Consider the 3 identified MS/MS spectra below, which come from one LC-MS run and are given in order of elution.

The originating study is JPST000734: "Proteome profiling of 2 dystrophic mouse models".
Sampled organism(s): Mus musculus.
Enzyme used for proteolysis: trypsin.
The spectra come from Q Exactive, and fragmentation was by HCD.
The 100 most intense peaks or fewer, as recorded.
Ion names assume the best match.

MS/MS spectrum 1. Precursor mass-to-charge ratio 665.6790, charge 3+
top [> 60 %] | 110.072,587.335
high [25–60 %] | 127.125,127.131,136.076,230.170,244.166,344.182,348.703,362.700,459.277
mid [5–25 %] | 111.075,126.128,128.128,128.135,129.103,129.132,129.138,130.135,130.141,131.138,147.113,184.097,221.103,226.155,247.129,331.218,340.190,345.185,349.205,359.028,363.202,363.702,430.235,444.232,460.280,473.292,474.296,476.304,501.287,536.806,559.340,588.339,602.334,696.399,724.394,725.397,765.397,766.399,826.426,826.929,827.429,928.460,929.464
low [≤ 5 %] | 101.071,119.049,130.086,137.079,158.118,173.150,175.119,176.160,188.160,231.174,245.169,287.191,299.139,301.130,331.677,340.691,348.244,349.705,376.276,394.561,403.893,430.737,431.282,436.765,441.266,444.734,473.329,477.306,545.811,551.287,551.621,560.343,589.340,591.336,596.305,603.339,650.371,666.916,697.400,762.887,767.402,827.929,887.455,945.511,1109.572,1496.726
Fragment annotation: 376.276: y1 +K[TMT6plex]; 473.329: y2 +P; 945.511: y5 +EK[Succinyl]D; 331.218: b1 +[TMT6plex]-T; 459.277: b2 +Q; 587.335: b3 +Q; 724.394: b4 +H; 362.700: b4++; 887.455: b5 +Y; 444.232: b5++; 441.266: b2-H2O; 431.282: a2; 559.340: a3; 696.399: a4; 301.130: internal HY; 101.071: immonium Q; 110.072: immonium H; 136.076: immonium Y; 230.170: tag ion; 126.128: tag reporter; 127.125: tag reporter; 127.131: tag reporter; 128.128: tag reporter; 128.135: tag reporter; 129.132: tag reporter; 129.138: tag reporter; 130.135: tag reporter; 130.141: tag reporter; 131.138: tag reporter; 111.075: immonium H 13C; 137.079: immonium Y 13C; 231.174: tag ion 13C; 363.202: b4++ 13C; 363.702: b4++ 13C2; 444.734: b5++ 13C; 460.280: b2 13C; 560.343: a3 13C; 588.339: b3 13C; 589.340: b3 13C2; 697.400: a4 13C; 725.397: b4 13C
First choice: [TMT6plex]-TQQHYYEK[Succinyl]DPK[TMT6plex], probability 0.90
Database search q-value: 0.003; Order taken from the database: E7-D9

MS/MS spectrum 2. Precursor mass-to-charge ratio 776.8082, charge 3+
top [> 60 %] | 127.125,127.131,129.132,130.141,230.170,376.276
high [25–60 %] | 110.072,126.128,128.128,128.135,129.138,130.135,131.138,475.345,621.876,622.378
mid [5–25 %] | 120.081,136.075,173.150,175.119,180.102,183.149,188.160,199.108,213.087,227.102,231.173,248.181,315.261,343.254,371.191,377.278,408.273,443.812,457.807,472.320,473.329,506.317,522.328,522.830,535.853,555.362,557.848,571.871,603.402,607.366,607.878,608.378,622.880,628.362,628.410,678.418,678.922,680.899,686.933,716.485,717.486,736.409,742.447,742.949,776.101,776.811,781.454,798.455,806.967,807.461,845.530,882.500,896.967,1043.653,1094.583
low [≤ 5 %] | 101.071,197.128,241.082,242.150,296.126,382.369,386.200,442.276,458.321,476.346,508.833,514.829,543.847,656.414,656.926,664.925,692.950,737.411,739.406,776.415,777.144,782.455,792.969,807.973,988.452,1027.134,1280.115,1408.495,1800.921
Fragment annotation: 376.276: y1 +K[TMT6plex]; 475.345: y2 +V; 603.402: y3 +Q; 716.485: y4 +L; 845.530: y5 +E; 408.273: b2++ +[TMT6plex]-K[Succinyl]K[TMT6plex]; 457.807: b3++ +V; 1043.653: b4 +E; 522.328: b4++; 557.848: b5++ +A; 621.876: b6++ +Q; 678.418: b7++ +L; 742.447: b8++ +Q; 806.967: b9++ +E; 458.321: y2-NH3; 798.455: b9-NH3++; 776.811: p+++; 371.191: internal LQE; 101.071: immonium Q; 230.170: tag ion; 126.128: tag reporter; 127.125: tag reporter; 127.131: tag reporter; 128.128: tag reporter; 128.135: tag reporter; 129.132: tag reporter; 129.138: tag reporter; 130.135: tag reporter; 130.141: tag reporter; 131.138: tag reporter; 231.173: tag ion 13C; 377.278: y1 13C; 476.346: y2 13C; 522.830: b4++ 13C; 622.378: b6++ 13C; 622.880: b6++ 13C2; 678.922: b7++ 13C; 717.486: y4 13C; 742.949: b8++ 13C; 777.144: p+++ 13C
First choice: [TMT6plex]-K[Succinyl]K[TMT6plex]VEAQLQELQVK[TMT6plex], probability 0.90
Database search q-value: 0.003; Source protein: Myosin-9 (Myh9, Q8VDD5); Order taken from the database: K1-K2

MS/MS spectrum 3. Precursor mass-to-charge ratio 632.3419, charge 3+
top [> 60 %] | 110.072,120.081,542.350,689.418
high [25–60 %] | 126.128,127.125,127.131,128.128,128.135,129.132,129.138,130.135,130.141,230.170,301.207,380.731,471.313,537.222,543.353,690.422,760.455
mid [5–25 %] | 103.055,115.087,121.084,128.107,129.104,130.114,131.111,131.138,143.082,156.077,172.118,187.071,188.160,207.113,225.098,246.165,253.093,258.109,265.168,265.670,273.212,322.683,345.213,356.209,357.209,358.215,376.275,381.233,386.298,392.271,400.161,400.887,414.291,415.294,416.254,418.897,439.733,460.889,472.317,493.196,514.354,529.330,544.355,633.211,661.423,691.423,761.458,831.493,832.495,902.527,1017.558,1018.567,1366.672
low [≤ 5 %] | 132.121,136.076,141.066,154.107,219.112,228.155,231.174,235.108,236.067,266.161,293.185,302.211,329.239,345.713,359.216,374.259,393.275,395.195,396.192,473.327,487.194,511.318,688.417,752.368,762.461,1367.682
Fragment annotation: 376.275: y1 +K[TMT6plex]; 529.330: y2 +H[Oxidation]; 265.168: y2++; 322.683: y3++ +D; 439.733: y5++ +SF; 301.207: b1 +[TMT6plex]-A; 414.291: b2 +I; 471.313: b3 +G; 542.350: b4 +A; 689.418: b5 +F; 760.455: b6 +A; 831.493: b7 +A; 902.527: b8 +A; 1017.558: b9 +D; 1366.672: b12 +SFD; 511.318: y2-H2O; 273.212: a1; 386.298: a2; 514.354: a4; 661.423: a5; 115.087: internal AA-CO; 143.082: internal AA; 187.071: internal AD; 207.113: internal SF-CO; 219.112: internal AF; 235.108: internal SF; 258.109: internal AAD; 110.072: immonium H; 120.081: immonium F; 230.170: tag ion; 126.128: tag reporter; 127.125: tag reporter; 127.131: tag reporter; 128.128: tag reporter; 128.135: tag reporter; 129.132: tag reporter; 129.138: tag reporter; 130.135: tag reporter; 130.141: tag reporter; 131.138: tag reporter; 121.084: immonium F 13C; 231.174: tag ion 13C; 265.670: y2++ 13C; 302.211: b1 13C; 415.294: b2 13C; 472.317: b3 13C; 543.353: b4 13C; 544.355: b4 13C2; 690.422: b5 13C; 691.423: b5 13C2; 761.458: b6 13C; 762.461: b6 13C2; 832.495: b7 13C; 1018.567: b9 13C; 1367.682: b12 13C
First choice: [TMT6plex]-AIGAFAAADSFDH[Oxidation]K[TMT6plex], probability 0.90
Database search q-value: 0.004; Source protein: Parvalbumin alpha (Pvalb, P32848); Order taken from the database: S10-F11